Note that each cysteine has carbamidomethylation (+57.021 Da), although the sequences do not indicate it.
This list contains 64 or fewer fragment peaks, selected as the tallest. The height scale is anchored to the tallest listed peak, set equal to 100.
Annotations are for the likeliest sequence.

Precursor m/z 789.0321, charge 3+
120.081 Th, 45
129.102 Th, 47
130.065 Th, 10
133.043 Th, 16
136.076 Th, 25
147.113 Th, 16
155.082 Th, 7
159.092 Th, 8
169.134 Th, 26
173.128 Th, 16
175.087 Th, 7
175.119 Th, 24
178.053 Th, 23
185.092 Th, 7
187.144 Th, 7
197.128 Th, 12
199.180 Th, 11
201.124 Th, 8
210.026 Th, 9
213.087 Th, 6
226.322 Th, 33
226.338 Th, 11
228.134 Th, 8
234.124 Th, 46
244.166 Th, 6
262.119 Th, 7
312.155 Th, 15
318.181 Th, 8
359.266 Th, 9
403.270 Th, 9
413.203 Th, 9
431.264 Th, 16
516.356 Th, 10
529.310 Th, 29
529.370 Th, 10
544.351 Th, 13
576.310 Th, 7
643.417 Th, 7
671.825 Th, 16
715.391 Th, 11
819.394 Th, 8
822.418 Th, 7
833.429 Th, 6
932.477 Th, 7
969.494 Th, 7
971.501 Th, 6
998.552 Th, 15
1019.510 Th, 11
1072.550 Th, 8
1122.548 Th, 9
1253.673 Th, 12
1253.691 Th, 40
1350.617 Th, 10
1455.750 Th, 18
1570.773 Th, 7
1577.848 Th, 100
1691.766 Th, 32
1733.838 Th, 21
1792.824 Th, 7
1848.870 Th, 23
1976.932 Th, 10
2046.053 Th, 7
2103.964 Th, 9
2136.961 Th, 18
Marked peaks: Imm-F 120.081 | y1-H2O 129.102 | Imm-Y 136.076 | y1 147.113 | Imm-W 159.092 | a2 234.124 | b2 262.119 | int. PVD 312.155 | int. PVDT 413.203 | y4 529.310 | y5 715.391 | y7 971.501 | y8 1072.550 | y13 1691.766 | y14 1792.824 | y17 2103.964
Best candidate: NFPVDTPDDYETQQWPERK
Est. probability: 90%
PTMs: none
Intensity explained: 32%
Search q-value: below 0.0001
Protein match: Secretogranin-2 (Scg2, P10362)
Protein positions: 144-162

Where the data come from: The sample derives from Rattus norvegicus. Experimental condition: strain: Brown Norway; material: visual cortex. Digest: trypsin. Tandem mass spectra were obtained on Orbitrap Exploris 480.